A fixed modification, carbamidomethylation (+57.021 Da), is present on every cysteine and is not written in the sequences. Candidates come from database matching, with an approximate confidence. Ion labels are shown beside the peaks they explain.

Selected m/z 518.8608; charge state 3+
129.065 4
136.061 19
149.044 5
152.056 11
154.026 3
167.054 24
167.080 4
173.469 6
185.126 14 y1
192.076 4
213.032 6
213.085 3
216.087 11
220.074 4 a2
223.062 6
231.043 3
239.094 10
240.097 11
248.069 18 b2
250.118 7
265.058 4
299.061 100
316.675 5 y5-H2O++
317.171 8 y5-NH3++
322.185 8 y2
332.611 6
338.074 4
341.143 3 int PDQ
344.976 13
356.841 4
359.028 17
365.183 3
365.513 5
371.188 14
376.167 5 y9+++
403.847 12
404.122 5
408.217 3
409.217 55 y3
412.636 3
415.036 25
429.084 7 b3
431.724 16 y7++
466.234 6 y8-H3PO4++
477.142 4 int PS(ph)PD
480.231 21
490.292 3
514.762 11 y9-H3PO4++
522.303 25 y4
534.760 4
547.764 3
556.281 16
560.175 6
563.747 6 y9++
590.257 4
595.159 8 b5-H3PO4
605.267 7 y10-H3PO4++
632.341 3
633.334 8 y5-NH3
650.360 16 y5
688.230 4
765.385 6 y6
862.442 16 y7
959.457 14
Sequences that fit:
#1 SCT(ph)PS(ph)PDQISHR(+10): confident, 99%
Mods: phosphorylation on T3, phosphorylation on S5 and a heavy SILAC label on R12; Chemical formula: C49[13C]6H91N15[15N]4O27P2S; Calculated monoisotopic mass: 1553.5610 Da; Cleavages seen: 9 of 11; Species: Homo sapiens

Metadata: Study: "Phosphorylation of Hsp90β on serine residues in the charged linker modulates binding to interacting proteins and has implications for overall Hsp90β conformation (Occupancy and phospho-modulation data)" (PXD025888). The sample was sourced from Homo sapiens. These spectra were measured on Orbitrap Fusion.